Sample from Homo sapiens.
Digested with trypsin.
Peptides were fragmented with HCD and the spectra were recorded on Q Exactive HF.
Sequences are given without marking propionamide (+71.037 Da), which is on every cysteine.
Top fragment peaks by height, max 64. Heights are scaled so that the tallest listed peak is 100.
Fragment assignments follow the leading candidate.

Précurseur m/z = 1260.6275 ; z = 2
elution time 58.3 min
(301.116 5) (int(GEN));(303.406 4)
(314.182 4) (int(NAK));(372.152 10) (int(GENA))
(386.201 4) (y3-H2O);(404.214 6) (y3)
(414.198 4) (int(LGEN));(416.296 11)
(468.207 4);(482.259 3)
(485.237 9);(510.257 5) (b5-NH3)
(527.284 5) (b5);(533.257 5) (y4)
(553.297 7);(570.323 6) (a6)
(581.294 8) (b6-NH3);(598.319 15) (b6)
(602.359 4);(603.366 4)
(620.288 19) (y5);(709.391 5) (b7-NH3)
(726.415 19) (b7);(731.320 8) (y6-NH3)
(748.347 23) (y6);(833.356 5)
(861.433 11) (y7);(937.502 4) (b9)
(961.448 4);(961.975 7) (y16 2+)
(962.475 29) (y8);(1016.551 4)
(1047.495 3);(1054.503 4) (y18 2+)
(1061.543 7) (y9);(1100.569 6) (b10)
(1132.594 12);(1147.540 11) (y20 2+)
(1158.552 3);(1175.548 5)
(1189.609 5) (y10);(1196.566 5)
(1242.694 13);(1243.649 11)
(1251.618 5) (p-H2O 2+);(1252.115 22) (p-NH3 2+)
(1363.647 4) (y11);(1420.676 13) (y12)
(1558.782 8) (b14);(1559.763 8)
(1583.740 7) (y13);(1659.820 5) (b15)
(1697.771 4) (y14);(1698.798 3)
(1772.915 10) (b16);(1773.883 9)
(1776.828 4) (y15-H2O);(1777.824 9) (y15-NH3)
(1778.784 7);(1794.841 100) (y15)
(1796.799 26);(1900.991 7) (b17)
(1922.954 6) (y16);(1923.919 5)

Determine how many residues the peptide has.
22 residues long.

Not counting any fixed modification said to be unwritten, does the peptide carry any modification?
No modification to report.

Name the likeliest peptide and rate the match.
ILGENAKPNYGCQVTIQSEQEK (confident)